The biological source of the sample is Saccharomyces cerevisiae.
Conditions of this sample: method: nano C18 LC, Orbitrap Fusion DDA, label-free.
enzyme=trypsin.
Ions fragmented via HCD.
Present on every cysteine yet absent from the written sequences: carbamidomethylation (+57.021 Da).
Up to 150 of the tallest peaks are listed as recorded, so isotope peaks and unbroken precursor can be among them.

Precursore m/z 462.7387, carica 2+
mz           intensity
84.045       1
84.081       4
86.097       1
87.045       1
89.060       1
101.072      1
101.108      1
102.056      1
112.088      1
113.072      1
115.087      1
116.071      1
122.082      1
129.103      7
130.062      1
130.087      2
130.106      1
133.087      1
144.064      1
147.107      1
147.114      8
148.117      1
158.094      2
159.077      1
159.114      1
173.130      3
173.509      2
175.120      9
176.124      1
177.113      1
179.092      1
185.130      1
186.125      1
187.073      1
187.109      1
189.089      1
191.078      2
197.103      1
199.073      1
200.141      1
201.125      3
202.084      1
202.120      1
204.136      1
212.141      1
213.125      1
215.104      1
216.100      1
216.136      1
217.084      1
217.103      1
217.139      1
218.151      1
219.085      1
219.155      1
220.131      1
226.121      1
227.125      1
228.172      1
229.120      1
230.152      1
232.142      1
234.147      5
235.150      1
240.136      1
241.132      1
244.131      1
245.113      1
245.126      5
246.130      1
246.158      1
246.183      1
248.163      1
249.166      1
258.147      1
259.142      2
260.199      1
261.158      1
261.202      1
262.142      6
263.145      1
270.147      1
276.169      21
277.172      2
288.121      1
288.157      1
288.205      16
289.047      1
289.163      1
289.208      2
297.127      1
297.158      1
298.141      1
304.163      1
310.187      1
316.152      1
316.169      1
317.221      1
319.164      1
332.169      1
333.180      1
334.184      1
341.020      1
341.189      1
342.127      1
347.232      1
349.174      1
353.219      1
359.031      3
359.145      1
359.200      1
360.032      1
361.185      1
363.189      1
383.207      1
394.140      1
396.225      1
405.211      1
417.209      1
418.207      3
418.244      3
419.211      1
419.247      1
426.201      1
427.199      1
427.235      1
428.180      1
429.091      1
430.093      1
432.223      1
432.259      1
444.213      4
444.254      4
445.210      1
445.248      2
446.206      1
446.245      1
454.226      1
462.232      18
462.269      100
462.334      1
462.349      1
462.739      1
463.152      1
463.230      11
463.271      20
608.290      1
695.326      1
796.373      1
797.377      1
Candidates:
- KTSTSTDGK (prob. 0.90)
PTMs: none
Mass error: +7.4 ppm
Intensity explained: 9%
From protein: Histone H2B.1 (HTB1, P02293)
Location: 23-31
Order taken from the database: T4-T6
Ion assignments:
y1 147.114
y1-18 129.103
immonium K-17 84.081
y1-17 130.087
y2 204.136
b5-18^2 244.131
y8 796.373
p^2 462.739
a1 101.108
y1 iso1 148.117
y7 695.326
y2-17 187.109
y1-18 iso1 130.106
b2 230.152
y2-18 186.125
y3 319.164
p-17^2 454.226
y6 608.290
y8 iso1 797.377
b2-17 213.125
b2-18 212.141